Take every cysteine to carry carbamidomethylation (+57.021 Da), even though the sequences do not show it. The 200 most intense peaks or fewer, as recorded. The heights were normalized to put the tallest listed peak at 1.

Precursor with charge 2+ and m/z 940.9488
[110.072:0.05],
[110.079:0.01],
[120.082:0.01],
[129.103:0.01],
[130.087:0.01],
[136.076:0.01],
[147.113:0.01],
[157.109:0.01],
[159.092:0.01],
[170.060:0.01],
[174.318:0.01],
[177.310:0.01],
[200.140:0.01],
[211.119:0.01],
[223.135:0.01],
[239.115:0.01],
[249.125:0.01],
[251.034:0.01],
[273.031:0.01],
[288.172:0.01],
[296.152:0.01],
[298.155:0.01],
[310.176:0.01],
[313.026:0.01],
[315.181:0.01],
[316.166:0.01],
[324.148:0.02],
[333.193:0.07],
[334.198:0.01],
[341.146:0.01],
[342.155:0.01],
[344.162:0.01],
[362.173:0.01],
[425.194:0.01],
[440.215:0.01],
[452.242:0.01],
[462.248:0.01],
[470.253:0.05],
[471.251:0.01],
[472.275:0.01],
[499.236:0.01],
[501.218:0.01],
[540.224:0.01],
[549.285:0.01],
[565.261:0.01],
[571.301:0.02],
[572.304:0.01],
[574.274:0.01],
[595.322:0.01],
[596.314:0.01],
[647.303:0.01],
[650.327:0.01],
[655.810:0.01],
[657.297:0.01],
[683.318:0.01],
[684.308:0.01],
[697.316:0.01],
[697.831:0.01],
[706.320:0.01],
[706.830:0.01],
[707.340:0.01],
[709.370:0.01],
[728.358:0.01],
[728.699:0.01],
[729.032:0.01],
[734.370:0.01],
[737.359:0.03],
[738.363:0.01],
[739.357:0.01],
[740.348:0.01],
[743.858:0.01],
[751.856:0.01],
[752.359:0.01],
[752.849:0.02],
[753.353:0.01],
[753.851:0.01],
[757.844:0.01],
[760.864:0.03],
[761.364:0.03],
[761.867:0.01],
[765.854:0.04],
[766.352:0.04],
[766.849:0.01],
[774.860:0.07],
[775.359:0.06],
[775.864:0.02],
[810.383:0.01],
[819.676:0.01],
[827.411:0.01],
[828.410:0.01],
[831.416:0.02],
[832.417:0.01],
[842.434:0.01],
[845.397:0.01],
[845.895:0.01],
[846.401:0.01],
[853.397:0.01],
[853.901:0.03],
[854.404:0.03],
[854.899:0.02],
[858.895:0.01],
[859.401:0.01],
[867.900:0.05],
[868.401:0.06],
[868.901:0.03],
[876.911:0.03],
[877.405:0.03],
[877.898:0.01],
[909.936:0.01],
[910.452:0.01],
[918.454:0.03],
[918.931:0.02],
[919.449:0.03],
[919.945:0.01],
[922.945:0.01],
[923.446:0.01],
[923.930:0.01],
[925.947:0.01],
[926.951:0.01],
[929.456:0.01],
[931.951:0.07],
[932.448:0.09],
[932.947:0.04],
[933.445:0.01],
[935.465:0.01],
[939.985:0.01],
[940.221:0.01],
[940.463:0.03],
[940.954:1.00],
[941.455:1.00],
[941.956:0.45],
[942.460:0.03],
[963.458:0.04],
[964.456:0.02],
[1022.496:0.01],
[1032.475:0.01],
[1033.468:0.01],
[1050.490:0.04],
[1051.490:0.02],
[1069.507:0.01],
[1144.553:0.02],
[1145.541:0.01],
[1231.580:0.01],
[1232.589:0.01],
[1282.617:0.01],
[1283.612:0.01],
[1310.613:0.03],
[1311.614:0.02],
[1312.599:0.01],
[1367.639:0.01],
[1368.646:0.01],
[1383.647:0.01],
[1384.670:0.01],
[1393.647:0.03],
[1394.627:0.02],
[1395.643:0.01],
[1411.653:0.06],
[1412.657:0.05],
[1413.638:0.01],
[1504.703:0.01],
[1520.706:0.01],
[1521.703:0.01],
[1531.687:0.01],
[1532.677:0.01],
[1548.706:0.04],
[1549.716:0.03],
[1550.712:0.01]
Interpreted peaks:
| m/z | ion |
|---|---|
| 147.113 | y1 +K |
| 333.193 | y2 +W |
| 470.253 | y3 +H |
| 571.301 | y4 +T |
| 734.370 | y5 +Y |
| 831.416 | y6 +P |
| 918.454 | y7 +S |
| 1144.553 | y9 +PE |
| 1231.580 | y10 +S |
| 315.181 | b3 +RTG |
| 462.248 | b4 +F |
| 549.285 | b5 +S |
| 650.327 | b6 +T |
| 737.359 | b7 +S |
| 963.458 | b9 +PE |
| 1050.490 | b10 +S |
| 574.274 | b11^2 +P |
| 1310.613 | b12 +Y |
| 655.810 | b12^2 |
| 1411.653 | b13 +T |
| 1548.706 | b14 +H |
| 774.860 | b14^2 |
| 867.900 | b15^2 +W |
| 129.103 | y1-18 |
| 130.087 | y1-17 |
| 316.166 | y2-17 |
| 452.242 | y3-18 |
| 853.901 | y15-18^2 |
| 298.155 | b3-17 |
| 1032.475 | b10-18 |
| 1393.647 | b13-18 |
| 1394.627 | b13-17 |
| 1531.687 | b14-17 |
| 765.854 | b14-18^2 |
| 766.352 | b14-17^2 |
| 858.895 | b15-18^2 |
| 709.370 | a7 |
| 935.465 | a9 |
| 1022.496 | a10 |
| 1282.617 | a12 |
| 931.951 | p-18^2 |
| 932.448 | p-17^2 |
| 940.954 | p^2 |
| 211.119 | internal-TH-28 |
| 239.115 | internal-TH |
| 296.152 | internal-HW-28 |
| 324.148 | internal-HW |
| 344.162 | internal-PYT-18 |
| 362.173 | internal-PYT |
| 425.194 | internal-THW |
| 110.072 | imm(H) |
| 120.082 | imm(F) |
| 136.076 | imm(Y) |
| 159.092 | imm(W) |
| 334.198 | y2 iso1 |
| 572.304 | y4 iso1 |
| 738.363 | b7 iso1 |
| 766.849 | b14-17^2 iso1 |
| 775.359 | b14^2 iso1 |
| 775.864 | b14^2 iso2 |
| 832.417 | y6 iso1 |
| 854.404 | y15-18^2 iso1 |
| 854.899 | y15-18^2 iso2 |
| 859.401 | b15-18^2 iso1 |
| 868.401 | b15^2 iso1 |
| 868.901 | b15^2 iso2 |
| 932.947 | p-17^2 iso1 |
| 933.445 | p-17^2 iso2 |
| 941.455 | p^2 iso1 |
| 941.956 | p^2 iso2 |
| 942.460 | p^2 iso3 |
| 964.456 | b9 iso1 |
| 1051.490 | b10 iso1 |
| 1232.589 | y10 iso1 |
| 1283.612 | a12 iso1 |
| 1311.614 | b12 iso1 |
| 1412.657 | b13 iso1 |
| 1532.677 | b14-17 iso1 |
| 1549.716 | b14 iso1 |
| 1550.712 | b14 iso2 |
Candidate sequences: {"RTGFSTSPESPYTHWK": "99%"}
Mods: none; Molecular formula: C85H121N23O26; Calculated monoisotopic mass: 1879.8853 Da; Mass error: -1.2 ppm; Share of listed intensity explained: 87%; Bonds covered: 12 of 15; Source protein: Protein arginine N-methyltransferase 1 (PRMT1, Q99873); Protein positions: 298-313; Species: Homo sapiens; Observed mass: 1879.883 Da; Stretches of unproven order: R1-G3, P8-E9

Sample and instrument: Sample species: Homo sapiens. enzyme=trypsin. Fragmentation = HCD.